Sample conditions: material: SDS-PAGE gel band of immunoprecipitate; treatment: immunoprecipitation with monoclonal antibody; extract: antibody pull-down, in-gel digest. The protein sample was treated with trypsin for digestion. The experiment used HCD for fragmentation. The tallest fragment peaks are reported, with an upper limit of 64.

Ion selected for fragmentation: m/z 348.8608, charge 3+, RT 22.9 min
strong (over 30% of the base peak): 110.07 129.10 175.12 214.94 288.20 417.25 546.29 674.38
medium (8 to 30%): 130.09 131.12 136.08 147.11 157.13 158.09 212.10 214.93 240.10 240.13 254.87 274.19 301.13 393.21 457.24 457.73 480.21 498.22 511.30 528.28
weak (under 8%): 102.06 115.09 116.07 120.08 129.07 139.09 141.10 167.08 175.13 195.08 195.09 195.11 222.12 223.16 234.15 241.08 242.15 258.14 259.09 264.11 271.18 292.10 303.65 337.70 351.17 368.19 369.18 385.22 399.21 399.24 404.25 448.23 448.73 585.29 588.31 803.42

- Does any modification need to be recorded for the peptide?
  No.

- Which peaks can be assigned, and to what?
  * 175.12 = y1 +R
* 288.20 = y2 +L
* 417.25 = y3 +E
* 546.29 = y4 +E
* 674.38 = y5 +K
* 337.70 = y5^2
* 803.42 = y6 +E
* 242.15 = b2 +LQ
* 158.09 = y1-17
* 271.18 = y2-17
* 399.24 = y3-18
* 528.28 = y4-18
* 393.21 = y6-18^2
* 457.24 = y7-18^2
* 457.73 = y7-17^2
* 240.13 = int(EK-18)
* 241.08 = int(EE-18)
* 258.14 = int(EK)
* 259.09 = int(EE)
* 102.06 = immonium E

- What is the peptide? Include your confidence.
  LQEKEELR
Estimated confidence: confident, 98%
Not ruled out: none